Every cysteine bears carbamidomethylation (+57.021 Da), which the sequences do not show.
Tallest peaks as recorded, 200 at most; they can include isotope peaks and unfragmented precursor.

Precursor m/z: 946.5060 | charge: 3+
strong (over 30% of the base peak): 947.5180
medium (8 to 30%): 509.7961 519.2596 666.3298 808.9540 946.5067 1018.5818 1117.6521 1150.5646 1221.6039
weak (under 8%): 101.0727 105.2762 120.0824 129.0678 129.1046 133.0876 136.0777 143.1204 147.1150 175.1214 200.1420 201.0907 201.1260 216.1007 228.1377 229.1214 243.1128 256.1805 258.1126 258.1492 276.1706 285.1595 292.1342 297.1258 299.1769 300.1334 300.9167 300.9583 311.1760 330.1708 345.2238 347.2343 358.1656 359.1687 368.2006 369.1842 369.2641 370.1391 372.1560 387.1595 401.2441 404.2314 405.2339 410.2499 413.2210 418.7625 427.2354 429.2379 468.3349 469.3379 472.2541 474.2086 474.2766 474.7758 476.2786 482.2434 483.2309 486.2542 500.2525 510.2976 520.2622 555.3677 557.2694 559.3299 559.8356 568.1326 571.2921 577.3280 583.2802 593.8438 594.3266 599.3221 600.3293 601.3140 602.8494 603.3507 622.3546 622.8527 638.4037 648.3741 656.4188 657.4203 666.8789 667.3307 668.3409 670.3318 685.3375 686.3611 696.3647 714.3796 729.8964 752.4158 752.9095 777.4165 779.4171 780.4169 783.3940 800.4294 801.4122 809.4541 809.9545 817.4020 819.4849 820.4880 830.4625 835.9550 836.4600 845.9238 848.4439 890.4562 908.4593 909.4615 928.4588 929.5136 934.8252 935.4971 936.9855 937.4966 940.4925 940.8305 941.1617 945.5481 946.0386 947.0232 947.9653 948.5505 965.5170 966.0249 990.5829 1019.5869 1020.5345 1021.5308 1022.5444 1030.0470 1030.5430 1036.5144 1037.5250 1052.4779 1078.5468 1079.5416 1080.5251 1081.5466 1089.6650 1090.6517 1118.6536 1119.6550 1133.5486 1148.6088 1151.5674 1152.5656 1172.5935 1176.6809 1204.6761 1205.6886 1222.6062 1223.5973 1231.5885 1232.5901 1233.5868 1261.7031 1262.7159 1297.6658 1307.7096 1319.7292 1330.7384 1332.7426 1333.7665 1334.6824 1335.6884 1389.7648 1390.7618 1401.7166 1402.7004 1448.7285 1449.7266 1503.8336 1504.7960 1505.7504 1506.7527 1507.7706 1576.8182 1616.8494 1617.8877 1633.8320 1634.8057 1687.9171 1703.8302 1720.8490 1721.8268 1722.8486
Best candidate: RVIVSTYQAVSGAGNLANQELFDQTR
Match probability: 99%
Formula: C122H197N37O41
Monoisotopic mass: 2836.4468 Da
Precursor error: +17.4 ppm
Matched intensity: 59%
Species: Brochothrix thermosphacta
Precursor neutral mass: 2836.496 Da
Identified fragments:
* 175.1214 = y1
* 276.1706 = y2
* 404.2314 = y3
* 519.2596 = y4
* 666.3298 = y5
* 779.4171 = y6
* 908.4593 = y7
* 1036.5144 = y8
* 1150.5646 = y9
* 1221.6039 = y10
* 1334.6824 = y11
* 1448.7285 = y12
* 1505.7504 = y13
* 1633.8320 = y15
* 817.4020 = y15^2
* 1720.8490 = y16
* 256.1805 = b2
* 369.2641 = b3
* 468.3349 = b4
* 555.3677 = b5
* 656.4188 = b6
* 819.4849 = b7
* 410.2499 = b7^2
* 474.2766 = b8^2
* 1018.5818 = b9
* 509.7961 = b9^2
* 1117.6521 = b10
* 559.3299 = b10^2
* 1204.6761 = b11
* 602.8494 = b11^2
* 1261.7031 = b12
* 1332.7426 = b13
* 666.8789 = b13^2
* 1389.7648 = b14
* 752.4158 = b15^2
* 808.9540 = b16^2
* 1687.9171 = b17
* 965.5170 = b19^2
* 1030.0470 = b20^2
* 890.4562 = y7-18
* 1703.8302 = y16-17
* 936.9855 = y18-18^2
* 1133.5486 = y21-17^2
* 120.0824 = b2-17^2
* 638.4037 = b6-18
* 401.2441 = b7-18^2
* 593.8438 = b11-18^2
* 594.3266 = b11-17^2
* 622.3546 = b12-18^2
* 800.4294 = b16-17^2
* 835.9550 = b17-17^2
* 1021.5308 = b20-17^2
* 990.5829 = a9
* 940.4925 = p-18^3
* 946.5067 = p^3
* 129.0678 = int(GA)
* 200.1420 = int(NL-28)
* 216.1007 = int(SGA)
* 228.1377 = int(NL)
* 243.1128 = int(NQ)
* 258.1126 = int(QE)
* 258.1492 = int(AVS)
* 285.1595 = int(GNL)
* 292.1342 = int(YQ)
* 299.1769 = int(QAV)
* 300.1334 = int(GAGN)
* 372.1560 = int(NQE)
* 413.2210 = int(NLAN)
* 427.2354 = int(LANQ)
* 101.0727 = Imm-Q
* 136.0777 = Imm-Y
* 405.2339 = y3 isotope
* 469.3379 = b4 isotope
* 474.7758 = b8^2 isotope
* 510.2976 = b9^2 isotope
* 520.2622 = y4 isotope
* 559.8356 = b10^2 isotope
* 603.3507 = b11^2 isotope
* 622.8527 = b12-18^2 isotope
* 657.4203 = b6 isotope
* 667.3307 = y5 isotope
* 780.4169 = y6 isotope
* 809.4541 = b16^2 isotope
* 809.9545 = b16^2 2nd isotope
* 820.4880 = b7 isotope
* 836.4600 = b17-17^2 isotope
* 909.4615 = y7 isotope
* 940.8305 = p-18^3 isotope
* 941.1617 = p-18^3 2nd isotope
* 966.0249 = b19^2 isotope
* 1019.5869 = b9 isotope
* 1030.5430 = b20^2 isotope
* 1037.5250 = y8 isotope
* 1118.6536 = b10 isotope
* 1119.6550 = b10 2nd isotope
* 1151.5674 = y9 isotope
* 1152.5656 = y9 2nd isotope
* 1205.6886 = b11 isotope
* 1222.6062 = y10 isotope
* 1262.7159 = b12 isotope
* 1335.6884 = y11 isotope
* 1390.7618 = b14 isotope
* 1449.7266 = y12 isotope
* 1506.7527 = y13 isotope

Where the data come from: Recorded for this sample: material: bacterial cells; medium: meat simulation medium; time: exponential growth phase. Digestion enzyme: trypsin. Spectra from Q Exactive HF-X, fragmentation method HCD.